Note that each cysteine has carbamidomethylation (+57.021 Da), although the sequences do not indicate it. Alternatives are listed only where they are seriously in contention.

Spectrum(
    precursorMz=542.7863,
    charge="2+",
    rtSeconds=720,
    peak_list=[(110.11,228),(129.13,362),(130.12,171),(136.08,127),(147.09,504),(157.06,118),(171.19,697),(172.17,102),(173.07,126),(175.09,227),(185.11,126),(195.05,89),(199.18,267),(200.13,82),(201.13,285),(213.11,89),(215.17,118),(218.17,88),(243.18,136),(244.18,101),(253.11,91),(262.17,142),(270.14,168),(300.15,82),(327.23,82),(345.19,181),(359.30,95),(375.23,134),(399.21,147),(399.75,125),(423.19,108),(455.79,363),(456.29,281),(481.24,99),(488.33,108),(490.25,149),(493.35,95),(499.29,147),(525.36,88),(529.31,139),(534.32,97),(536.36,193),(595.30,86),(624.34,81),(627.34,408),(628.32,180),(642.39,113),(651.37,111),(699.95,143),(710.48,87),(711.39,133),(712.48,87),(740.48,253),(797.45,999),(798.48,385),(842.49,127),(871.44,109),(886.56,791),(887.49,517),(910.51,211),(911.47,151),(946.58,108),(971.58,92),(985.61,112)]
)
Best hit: SSIGIHDLDK
ID confidence: 99%
Modified residues: none
Molecular formula: C46H77N13O17
Calculated monoisotopic mass: 1083.5560 Da
Protein match: phenylalanine--tRNA ligase (Nmar_1488, A9A4T0)
Position in protein: 135-144
Residues the ladder does not order: D9-K10
Fragment ions: Imm-H (110.11), y1-H2O (129.13), y1 or a2 (147.09), b2-H2O (157.06), b2 (175.09), y2 (262.17), b3-H2O (270.14), b4-H2O (327.23), b4 (345.19), y3 (375.23), y7^2 (399.21), y8^2 (455.79), y4 (490.25), y9^2 (499.29), b6 (595.30), y5 (627.34), y5 13C (628.32), b7 (710.48), y6 (740.48), y7 (797.45), y7 13C (798.48), y8 (910.51), y8 13C (911.47)

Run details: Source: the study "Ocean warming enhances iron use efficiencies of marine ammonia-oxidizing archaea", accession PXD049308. The sample was prepared from Nitrosopumilus maritimus SCM1. The study asks how growth temperature and iron availability interact to shape iron requirements and iron use efficiency in the marine ammonia-oxidizing archaeon Nitrosopumilus maritimus SCM1. Cultures were grown at 23, 27 and 32 °C under low-iron (250 nM) and high-iron (1.25 µM) conditions, and whole-cell proteomes were compared. Recorded for this sample: strain: SCM1; material: whole cells; medium: trace metal clean medium with 1 mM ammonia. Digestion was done with trypsin. Run on Orbitrap Fusion. Low-resolution MS/MS; allow 0.5 m/z on fragment masses.